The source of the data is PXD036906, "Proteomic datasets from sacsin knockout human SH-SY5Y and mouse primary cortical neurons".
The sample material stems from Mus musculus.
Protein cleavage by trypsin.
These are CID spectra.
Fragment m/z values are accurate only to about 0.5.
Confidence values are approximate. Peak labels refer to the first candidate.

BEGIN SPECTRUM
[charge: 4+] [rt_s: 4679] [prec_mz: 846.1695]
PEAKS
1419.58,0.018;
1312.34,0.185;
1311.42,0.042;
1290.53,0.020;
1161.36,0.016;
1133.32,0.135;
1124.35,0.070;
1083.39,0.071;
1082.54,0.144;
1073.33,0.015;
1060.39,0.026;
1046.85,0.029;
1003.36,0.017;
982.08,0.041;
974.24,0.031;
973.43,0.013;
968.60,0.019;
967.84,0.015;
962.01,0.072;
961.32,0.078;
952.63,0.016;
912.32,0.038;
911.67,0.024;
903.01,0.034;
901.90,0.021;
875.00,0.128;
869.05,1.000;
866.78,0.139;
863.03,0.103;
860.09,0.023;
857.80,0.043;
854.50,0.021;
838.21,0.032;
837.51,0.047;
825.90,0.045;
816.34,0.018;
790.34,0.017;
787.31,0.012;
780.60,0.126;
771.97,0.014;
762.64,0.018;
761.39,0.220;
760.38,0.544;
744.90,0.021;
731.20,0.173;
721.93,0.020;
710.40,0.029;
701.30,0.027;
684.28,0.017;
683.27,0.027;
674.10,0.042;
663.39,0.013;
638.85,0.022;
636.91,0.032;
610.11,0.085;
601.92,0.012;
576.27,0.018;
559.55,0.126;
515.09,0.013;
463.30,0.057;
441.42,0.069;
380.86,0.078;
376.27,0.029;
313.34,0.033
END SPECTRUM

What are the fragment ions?
376.27: y1, 463.30: y2, 760.38: y5, 380.86: y5(2+), 559.55: y6(2+), 610.11: y7(2+), 674.10: y8(2+), 731.20: y9(2+), 780.60: y10(2+), 838.21: y11(2+), 866.78: y12(2+), 901.90: y13(2+), 982.08: y14(2+), 1046.85: y15(2+), 701.30: b5, 1060.39: b8, 825.90: b13(2+), 854.50: b14(2+), 961.32: b16(2+), 1082.54: b18(2+), 1133.32: b19(2+), 683.27: b5-18, 903.01: b15-18(2+), 761.39: y5 isotope

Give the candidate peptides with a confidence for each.
(+229.16)-IGDGEDDETEEC(+57.02)AGDVNQTK(+229.16)PSLSK(+229.16) (prob. 0.99)

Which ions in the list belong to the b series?
b5, b8, b13, b14, b16, b18 and b19.

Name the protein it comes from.
C-Jun-amino-terminal kinase-interacting protein 3 (Mapk8ip3, Q9ESN9), residues 1297 to 1321 (shared; other genes: 1).

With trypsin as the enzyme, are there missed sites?
No missed cleavages.